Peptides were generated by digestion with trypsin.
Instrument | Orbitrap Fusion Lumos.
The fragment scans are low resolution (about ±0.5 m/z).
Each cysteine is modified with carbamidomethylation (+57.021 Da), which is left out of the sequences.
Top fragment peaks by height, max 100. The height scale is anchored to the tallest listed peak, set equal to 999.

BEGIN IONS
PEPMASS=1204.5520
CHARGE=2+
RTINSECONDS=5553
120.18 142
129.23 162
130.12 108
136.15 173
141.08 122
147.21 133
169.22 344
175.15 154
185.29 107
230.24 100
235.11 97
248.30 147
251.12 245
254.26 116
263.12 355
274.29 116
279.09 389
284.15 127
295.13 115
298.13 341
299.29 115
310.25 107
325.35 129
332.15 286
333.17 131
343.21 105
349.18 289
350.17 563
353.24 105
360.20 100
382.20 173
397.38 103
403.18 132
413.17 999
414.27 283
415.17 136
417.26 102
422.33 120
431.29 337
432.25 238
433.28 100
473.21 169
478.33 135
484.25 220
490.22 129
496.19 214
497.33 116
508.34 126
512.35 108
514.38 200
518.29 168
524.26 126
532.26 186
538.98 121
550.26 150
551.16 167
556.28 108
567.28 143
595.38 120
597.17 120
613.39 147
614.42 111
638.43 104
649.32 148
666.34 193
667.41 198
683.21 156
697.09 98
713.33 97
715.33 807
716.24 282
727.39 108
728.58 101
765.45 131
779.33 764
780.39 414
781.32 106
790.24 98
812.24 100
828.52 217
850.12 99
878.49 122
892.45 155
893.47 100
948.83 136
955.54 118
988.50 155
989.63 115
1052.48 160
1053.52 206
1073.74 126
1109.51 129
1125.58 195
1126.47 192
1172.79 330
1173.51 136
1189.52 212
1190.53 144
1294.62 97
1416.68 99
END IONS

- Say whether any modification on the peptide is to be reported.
  Yes (oxidation on M17).

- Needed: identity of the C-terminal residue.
  It is lysine (K).

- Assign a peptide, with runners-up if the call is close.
  FDSVSMYYLLHCLPGEM(+15.99)TTK - confident, 99%

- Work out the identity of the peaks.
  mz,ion
136.15,Imm-Y
147.21,y1
235.11,a2
263.12,b2
332.15,b3-H2O or y3-NH3
349.18,y3
350.17,b3
431.29,b4-H2O
496.19,y4
518.29,b5-H2O
595.38,y10^2
649.32,b6-H2O
667.41,b6
779.33,y7
780.39,y7 M+1
812.24,b7-H2O
892.45,y8
893.47,y8 M+1
1052.48,y9
1189.52,y10
1190.53,y10 M+1

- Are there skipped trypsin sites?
  None were missed.